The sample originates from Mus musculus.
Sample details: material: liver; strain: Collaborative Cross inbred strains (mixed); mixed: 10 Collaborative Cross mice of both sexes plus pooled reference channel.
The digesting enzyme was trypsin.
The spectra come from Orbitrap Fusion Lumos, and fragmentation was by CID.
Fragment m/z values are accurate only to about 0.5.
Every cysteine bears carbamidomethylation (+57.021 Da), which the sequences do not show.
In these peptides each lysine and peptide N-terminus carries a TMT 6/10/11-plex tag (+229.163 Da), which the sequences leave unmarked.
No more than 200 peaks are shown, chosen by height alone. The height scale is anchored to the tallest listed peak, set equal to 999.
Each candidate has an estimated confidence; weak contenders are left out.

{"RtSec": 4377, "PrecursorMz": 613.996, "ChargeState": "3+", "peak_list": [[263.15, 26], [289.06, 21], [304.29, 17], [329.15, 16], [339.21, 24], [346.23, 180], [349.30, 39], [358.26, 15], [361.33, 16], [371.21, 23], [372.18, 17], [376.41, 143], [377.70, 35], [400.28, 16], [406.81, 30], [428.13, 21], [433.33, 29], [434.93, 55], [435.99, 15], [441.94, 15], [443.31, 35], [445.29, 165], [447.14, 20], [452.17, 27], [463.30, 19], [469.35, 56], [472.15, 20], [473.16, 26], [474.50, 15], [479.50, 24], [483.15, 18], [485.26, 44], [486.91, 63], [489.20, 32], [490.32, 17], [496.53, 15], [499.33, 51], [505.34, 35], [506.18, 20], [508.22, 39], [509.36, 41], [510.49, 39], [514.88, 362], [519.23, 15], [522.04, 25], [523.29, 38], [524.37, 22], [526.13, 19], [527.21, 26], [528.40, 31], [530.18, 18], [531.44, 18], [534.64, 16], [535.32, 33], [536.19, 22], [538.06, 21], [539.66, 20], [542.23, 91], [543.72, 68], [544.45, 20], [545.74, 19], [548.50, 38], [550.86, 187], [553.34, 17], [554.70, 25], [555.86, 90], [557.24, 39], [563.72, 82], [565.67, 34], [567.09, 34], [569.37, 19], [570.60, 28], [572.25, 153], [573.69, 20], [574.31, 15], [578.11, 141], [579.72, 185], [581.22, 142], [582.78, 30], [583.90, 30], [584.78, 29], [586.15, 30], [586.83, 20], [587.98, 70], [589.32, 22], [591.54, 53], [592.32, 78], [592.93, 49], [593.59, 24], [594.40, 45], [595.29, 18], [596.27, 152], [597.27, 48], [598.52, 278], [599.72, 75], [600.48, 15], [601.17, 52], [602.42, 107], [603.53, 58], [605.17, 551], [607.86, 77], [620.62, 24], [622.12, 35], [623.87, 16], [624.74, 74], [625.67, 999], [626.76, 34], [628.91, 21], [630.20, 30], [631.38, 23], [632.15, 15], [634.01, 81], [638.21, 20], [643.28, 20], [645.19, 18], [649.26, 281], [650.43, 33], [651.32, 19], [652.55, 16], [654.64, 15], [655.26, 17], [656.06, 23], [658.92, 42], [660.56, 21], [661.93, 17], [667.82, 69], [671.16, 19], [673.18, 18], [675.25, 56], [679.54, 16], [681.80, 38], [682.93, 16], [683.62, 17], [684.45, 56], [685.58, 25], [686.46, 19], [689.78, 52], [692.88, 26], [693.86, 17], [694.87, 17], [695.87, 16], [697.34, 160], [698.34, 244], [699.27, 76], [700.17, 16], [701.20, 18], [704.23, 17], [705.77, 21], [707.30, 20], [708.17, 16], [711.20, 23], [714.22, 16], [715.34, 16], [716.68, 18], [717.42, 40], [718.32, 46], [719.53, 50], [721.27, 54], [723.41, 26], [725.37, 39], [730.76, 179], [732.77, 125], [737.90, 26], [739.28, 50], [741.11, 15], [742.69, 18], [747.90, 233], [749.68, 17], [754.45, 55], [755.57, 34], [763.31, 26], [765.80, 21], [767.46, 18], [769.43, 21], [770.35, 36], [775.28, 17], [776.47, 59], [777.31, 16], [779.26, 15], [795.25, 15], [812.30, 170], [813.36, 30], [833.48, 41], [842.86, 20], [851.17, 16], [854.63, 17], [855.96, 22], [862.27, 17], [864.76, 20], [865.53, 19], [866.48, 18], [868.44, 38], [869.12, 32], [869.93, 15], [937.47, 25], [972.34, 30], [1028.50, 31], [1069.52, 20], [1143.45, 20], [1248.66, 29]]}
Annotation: 289.06 [y2 +NR], 346.23 [y3 +G], 445.29 [y4 +V], 592.32 [y5 +F], 649.26 [y6 +G], 812.30 [y7 +Y], 972.34 [y8 +C], 1143.45 [y10 +GN], 572.25 [y10++], 499.33 [b3 +IGV], 598.52 [b4 +V], 697.34 [b5 +V], 754.45 [b6 +G], 868.44 [b7 +N], 1028.50 [b8 +C], 514.88 [b8++], 596.27 [b9++ +Y], 1248.66 [b10 +G], 698.34 [b11++ +F], 747.90 [b12++ +V], 599.72 [b4 M+1], 650.43 [y6 M+1], 755.57 [b6 M+1], 813.36 [y7 M+1]
Top candidate: IGVVVGNCYGFVGNR (very high)
PTMs: only the fixed ones
Share of listed intensity explained: 28%
Cleavages seen: 11 of 14
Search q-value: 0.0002
Source protein: Peroxisomal bifunctional enzyme (Ehhadh, Q9DBM2)
Protein's organism: Mus musculus
Order taken from the database: I1-V3, N14-R15